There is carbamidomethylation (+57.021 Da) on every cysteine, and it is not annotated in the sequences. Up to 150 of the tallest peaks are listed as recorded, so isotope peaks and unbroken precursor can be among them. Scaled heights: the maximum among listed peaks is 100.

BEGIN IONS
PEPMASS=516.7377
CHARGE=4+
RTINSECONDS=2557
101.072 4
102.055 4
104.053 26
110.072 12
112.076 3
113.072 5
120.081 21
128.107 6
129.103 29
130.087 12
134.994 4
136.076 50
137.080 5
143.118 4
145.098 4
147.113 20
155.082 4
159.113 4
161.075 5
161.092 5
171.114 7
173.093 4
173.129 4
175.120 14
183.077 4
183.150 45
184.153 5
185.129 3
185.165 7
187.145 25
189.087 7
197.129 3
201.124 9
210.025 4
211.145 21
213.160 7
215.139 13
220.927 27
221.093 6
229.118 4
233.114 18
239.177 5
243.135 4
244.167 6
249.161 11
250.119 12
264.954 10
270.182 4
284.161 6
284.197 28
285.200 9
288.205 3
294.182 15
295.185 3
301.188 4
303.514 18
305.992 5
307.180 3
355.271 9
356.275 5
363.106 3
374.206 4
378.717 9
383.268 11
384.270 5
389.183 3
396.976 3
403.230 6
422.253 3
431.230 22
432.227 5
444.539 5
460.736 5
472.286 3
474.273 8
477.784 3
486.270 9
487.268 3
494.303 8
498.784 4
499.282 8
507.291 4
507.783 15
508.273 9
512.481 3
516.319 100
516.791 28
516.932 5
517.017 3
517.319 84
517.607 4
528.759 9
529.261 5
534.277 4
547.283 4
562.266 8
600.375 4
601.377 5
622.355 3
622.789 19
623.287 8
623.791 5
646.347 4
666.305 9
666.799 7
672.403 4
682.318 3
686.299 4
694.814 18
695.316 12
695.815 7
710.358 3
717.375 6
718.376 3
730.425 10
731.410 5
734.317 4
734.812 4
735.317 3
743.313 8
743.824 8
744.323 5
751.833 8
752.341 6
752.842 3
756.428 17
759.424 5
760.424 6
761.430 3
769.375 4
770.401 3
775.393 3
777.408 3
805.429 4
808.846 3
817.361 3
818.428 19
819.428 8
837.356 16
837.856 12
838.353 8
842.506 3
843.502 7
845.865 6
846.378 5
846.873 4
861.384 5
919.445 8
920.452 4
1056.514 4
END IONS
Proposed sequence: PLYGMNGSGMHCHQSLFK (confidence 99%)
Molecular formula: C89H134N26O25S3; Precursor mass error: +2.0 ppm; Matched intensity: 37%; Backbone bonds with an ion: 14 of 17; From protein: Glutamine synthetase (glnA, A0ABT6TFL8); Protein positions: 233-250
Fragment matches:
136.08: Y immonium
183.15: a2
129.10: y1-H2O
104.05: M immonium
431.23: b4
211.15: b2
120.08: F immonium
147.11: y1
622.79: y10 2+
694.81: y12 2+
837.36: y15-NH3 2+
294.18: y2
695.32: y12 2+ 13C
110.07: H immonium
837.86: y15-NH3 2+ 13C
130.09: y1-NH3
666.31: y11 2+
528.76: y8 2+
743.31: y13-NH3 2+
838.35: y15-NH3 2+ 13C2
751.83: y13 2+
562.27: b5
919.45: y7
494.30: y4
623.29: y10 2+ 13C
695.82: y12 2+ 13C2
845.87: y15 2+
752.34: y13 2+ 13C
184.15: a2 13C
623.79: y10 2+ 13C2
137.08: Y immonium 13C
759.42: y6
529.26: y8 2+ 13C
444.54: y11 3+
101.07: Q immonium
1056.51: y8
374.21: b3
534.28: a5
920.45: y7 13C
686.30: y12-NH3 2+
512.48: precursor-NH3 4+
622.36: y5
817.36: y14 2+
808.85: y14-NH3 2+
752.84: y13 2+ 13C2
295.19: y2 13C

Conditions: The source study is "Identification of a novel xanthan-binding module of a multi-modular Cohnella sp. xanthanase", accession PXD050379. The biological source of the sample is Cohnella sp. Conditions of this sample: strain: 56 VKM B-36720; genome: JAZDQE000000000; material: culture supernatant (secretome); extract: in-gel tryptic digest. Peptides were produced with trypsin as the protease. Instrument used: Q Exactive HF. Fragmentation used: HCD.